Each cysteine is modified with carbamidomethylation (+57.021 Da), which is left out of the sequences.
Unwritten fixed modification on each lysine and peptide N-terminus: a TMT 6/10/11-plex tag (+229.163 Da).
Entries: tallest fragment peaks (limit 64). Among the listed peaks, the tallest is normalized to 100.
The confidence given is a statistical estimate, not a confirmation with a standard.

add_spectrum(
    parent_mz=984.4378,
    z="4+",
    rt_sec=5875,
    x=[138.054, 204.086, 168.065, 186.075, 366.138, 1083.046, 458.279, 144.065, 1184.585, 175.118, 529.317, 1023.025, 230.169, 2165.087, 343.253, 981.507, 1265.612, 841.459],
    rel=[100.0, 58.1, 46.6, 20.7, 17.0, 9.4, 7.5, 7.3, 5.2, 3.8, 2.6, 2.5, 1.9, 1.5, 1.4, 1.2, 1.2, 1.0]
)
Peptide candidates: {"LDAPTNLQFVNETDR carrying about 1972 Da of N-glycan of unsettled composition, taking the precursor as the M+1 isotope peak": 0.90}
Fragment assignments: 138.054 is ox HexNAc fragment; 144.065 is ox HexNAc fragment; 168.065 is ox HexNAc-2H2O; 175.118 is y1; 186.075 is ox HexNAc-H2O; 204.086 is ox HexNAc; 230.169 is tag ion; 343.253 is b1; 366.138 is ox HexHexNAc; 458.279 is b2; 529.317 is b3; 841.459 is b6; 981.507 is Y0(2+); 1083.046 is Y1(2+); 1184.585 is Y2(2+); 1265.612 is Y3(2+); 2165.087 is Y1

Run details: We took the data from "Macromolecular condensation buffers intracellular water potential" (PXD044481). The biological material was derived from Mus musculus. Sample details: material: primary lung fibroblasts; tmt channels: control, hypoosmotic, hyperosmotic, low temperature, high temperature (duplicates) mixed in one run. enzyme=trypsin. The mass spectrometer used was Q Exactive, with HCD as the fragmentation method.